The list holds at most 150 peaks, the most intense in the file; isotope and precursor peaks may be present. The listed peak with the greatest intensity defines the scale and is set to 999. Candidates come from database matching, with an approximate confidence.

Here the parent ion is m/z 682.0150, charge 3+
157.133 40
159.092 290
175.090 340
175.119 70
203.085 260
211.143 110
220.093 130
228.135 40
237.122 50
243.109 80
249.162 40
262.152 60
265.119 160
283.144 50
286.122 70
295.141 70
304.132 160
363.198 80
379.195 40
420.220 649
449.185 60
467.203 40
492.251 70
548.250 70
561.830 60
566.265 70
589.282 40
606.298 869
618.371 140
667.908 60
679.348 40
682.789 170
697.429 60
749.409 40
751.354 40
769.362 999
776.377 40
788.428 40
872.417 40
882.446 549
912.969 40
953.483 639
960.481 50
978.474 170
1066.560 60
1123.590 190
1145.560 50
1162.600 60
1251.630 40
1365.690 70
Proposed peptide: AMTYVINQGLALYWGTSR
Confidence: very high, 99%
Lower-ranked matches: n/a
Theoretical neutral mass: 2043.0248 Da
Precursor error: -0.8 ppm
From protein: Voltage-gated potassium channel subunit beta-3 (Kcnab3, P97382)
Position in protein: 58-75
Species: Mus musculus
Precursor neutral mass: 2043.023 Da
Order taken from the database: A1-M2, Y4-V5, N7-Q8
Peak identities:
| m/z | ion |
|---|---|
| 159.092 | immonium W |
| 175.090 | a2 |
| 175.119 | y1 |
| 203.085 | b2 |
| 228.135 | internal IN |
| 237.122 | internal TY-CO |
| 243.109 | internal NQ |
| 262.152 | y2 |
| 265.119 | internal TY |
| 286.122 | b3-H2O |
| 295.141 | y5-NH3^2 |
| 304.132 | b3 |
| 363.198 | y3 |
| 420.220 | y4 |
| 449.185 | b4-H2O |
| 548.250 | b5-H2O |
| 566.265 | b5 |
| 606.298 | y5 |
| 679.348 | b6 |
| 751.354 | y6-H2O |
| 769.362 | y6 |
| 882.446 | y7 |
| 912.969 | y16-NH3^2 |
| 953.483 | y8 |
| 978.474 | b9 |
| 1066.560 | y9 |
| 1123.590 | y10 |
| 1145.560 | b11-NH3 |
| 1162.600 | b11 |
| 1365.690 | y12 |

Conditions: Species of origin: Mus musculus. Recorded for this sample: material: brain. The protease here was trypsin. Data acquired on Q Exactive.